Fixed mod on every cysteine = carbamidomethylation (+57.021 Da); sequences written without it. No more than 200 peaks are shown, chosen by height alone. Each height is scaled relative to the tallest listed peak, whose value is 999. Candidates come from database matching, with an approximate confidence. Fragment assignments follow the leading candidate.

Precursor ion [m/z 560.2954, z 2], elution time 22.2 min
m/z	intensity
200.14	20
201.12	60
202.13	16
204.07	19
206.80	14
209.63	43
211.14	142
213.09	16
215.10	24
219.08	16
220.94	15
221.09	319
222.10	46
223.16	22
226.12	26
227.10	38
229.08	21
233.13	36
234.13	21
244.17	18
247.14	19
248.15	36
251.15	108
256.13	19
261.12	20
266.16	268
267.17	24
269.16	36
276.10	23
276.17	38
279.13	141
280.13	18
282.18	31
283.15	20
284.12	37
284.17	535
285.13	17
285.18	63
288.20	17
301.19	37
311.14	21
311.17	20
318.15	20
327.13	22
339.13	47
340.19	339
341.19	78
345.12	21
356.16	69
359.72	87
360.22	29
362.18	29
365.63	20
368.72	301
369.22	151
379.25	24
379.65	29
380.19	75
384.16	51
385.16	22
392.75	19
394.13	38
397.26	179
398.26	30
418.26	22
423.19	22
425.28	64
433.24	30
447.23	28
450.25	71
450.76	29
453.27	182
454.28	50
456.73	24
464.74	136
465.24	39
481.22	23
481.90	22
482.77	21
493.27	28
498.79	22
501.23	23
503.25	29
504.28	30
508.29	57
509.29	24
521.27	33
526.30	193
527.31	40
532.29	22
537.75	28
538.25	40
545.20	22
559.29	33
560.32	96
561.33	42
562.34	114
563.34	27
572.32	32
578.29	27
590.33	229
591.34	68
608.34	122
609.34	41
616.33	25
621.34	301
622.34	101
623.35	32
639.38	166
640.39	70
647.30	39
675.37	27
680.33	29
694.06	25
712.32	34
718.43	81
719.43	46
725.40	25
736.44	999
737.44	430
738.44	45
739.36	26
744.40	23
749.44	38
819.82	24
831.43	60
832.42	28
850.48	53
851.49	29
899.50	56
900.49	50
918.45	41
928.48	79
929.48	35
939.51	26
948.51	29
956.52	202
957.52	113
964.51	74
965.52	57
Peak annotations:
y2 +HK: 284.17
y3 +I: 397.26
y4 +E: 526.30
y5 +I: 639.38
y6 +P: 736.44
y6^2: 368.72
y7 +Y: 899.50
y7^2: 450.25
y8 +G: 956.52
b2 +YG: 221.09
b3 +Y: 384.16
y2-H2O: 266.16
y3-H2O: 379.25
y4-H2O: 508.29
y6-H2O: 718.43
y6-H2O^2: 359.72
a3: 356.16
int(PI): 211.14
int(IH-CO): 223.16
int(YP-CO): 233.13
int(IH): 251.15
int(YP): 261.12
int(GYP): 318.15
int(PIE): 340.19
int(EIH): 380.19
int(PIEI): 453.27
int(YPIE): 503.25
int(PIEIH): 590.33
b2 isotope: 222.10
y2-H2O isotope: 267.17
y2 isotope: 285.18
int(PIE) isotope: 341.19
y6-H2O^2 isotope: 360.22
y6^2 isotope: 369.22
b3 isotope: 385.16
y3 isotope: 398.26
y7^2 isotope: 450.76
int(PIEI) isotope: 454.28
y4-H2O isotope: 509.29
int(PIEIH) isotope: 591.34
y5 isotope: 640.39
y6-H2O isotope: 719.43
y6 isotope: 737.44
y6 2nd isotope: 738.44
y8 isotope: 957.52
Proposed sequence: YGYPIEIHK
ID confidence: 99%
Mods: none
Calculated monoisotopic mass: 1118.5760 Da
Mass error: +0.2 ppm
Intensity explained: 63%
Backbone bonds with an ion: 7 of 8

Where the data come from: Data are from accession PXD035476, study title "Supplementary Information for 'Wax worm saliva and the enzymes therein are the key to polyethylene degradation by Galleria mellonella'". Source organism: Galleria mellonella. Saliva diluted in Tris-Cl/NaCl/DTT/glycerol buffer; tryptic peptides separated on Easy-nLC 1000 with PepMap C18 (15 cm), 60 min gradient; Q Exactive HF, data-dependent top-15 HCD, positive mode; Sequest/Proteome Discoverer search. Sample details: material: saliva; time: larva; medium: beeswax. Digest: trypsin. Instrument used: Q Exactive HF.